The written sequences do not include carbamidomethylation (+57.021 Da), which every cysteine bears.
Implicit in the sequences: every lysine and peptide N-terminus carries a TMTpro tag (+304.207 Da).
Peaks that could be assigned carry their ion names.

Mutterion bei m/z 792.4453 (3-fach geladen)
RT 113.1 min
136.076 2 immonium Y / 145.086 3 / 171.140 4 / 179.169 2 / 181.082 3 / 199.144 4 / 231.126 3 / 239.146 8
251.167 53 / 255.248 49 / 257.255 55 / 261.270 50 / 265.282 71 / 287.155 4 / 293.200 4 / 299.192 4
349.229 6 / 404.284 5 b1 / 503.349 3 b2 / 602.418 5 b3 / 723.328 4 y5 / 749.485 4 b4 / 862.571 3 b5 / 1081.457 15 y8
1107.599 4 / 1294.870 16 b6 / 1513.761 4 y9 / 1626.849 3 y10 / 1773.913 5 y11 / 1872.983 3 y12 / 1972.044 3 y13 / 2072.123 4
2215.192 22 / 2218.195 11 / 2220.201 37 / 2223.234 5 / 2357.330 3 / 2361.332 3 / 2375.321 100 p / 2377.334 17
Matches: {"VVVFIKPTCPYCQR": "90%"}
Modifications: only the fixed ones
Molecular formula: C96[13C]14H177N23[15N]4O26S2
Calculated mass: 2374.3151 Da
Error: -0.4 ppm
Bonds covered: 7 of 13
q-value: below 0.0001
Protein's organism: Cricetulus griseus
Order not shown by the fragments: P7-C9, P10-R14

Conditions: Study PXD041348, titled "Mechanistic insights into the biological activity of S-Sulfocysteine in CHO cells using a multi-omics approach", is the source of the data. Organism of origin: Cricetulus griseus. Experimental condition: run type: fraction series; strain: CHO-K1 GS; material: cells; extract: tryptic peptides, high pH reversed-phase fraction; fraction: fraction 4. The protease here was trypsin. Spectrometer: timsTOF Pro.